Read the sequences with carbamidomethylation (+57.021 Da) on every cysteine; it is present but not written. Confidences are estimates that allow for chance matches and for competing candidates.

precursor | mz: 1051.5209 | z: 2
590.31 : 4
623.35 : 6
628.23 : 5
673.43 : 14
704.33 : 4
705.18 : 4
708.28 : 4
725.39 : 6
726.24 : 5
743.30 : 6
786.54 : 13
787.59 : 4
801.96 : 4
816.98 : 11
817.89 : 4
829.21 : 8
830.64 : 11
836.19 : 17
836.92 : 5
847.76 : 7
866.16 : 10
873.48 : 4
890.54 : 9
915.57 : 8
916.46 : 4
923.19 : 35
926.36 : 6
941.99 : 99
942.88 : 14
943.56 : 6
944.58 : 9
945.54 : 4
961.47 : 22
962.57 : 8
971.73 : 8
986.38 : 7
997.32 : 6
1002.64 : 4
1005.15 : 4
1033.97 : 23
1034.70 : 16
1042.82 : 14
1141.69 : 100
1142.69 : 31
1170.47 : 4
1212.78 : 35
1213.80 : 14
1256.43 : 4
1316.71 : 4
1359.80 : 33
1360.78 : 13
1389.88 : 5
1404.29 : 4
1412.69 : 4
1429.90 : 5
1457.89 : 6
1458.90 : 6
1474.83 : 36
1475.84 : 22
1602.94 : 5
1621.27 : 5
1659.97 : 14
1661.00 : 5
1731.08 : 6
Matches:
  CPNAGKDFAPEEISAQVLR (confidence 99%)
Chemical formula: C90H144N26O30S
Precursor mass error: +0.5 ppm
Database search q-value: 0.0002
Precursor neutral mass: 2101.027 Da
Stretches of unproven order: P10-E11, S14-R19
Ions assigned:
b6 628.23
y6 673.43
b7-H2O 725.39
b7 743.30
y7 786.54
y7 isotope 787.59
y14^2 801.96
y15^2 830.64
y16^2 866.16
b8-NH3 873.48
b8 890.54
y8 915.57
y8 isotope 916.46
y17^2 923.19
b9-H2O 943.56
b9 961.47
b9 isotope 962.57
y18^2 971.73
parent-H2O^2 1042.82
y10 1141.69
y10 isotope 1142.69
b11-NH3 1170.47
y11 1212.78
y11 isotope 1213.80
b12 1316.71
y12 1359.80
y12 isotope 1360.78
b13-NH3 1412.69
y13-NH3 1457.89
y13-NH3 isotope 1458.90
y13 1474.83
y13 isotope 1475.84
y14 1602.94
y15 1659.97
y15 isotope 1661.00
y16 1731.08

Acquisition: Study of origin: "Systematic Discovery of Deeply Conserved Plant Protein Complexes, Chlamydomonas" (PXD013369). Sample from Chlamydomonas reinhardtii. Experimental condition: run type: fraction series; strain: UTEX 2337 (cell wall-less); material: whole cells; extract: nuclear extract (CelLytic PN kit); method: size exclusion fractionation (BioSep-SEC-s4000), Orbitrap Fusion; fraction: 27. The proteins had been digested by trypsin. The fragment scans are low resolution (about ±0.5 m/z).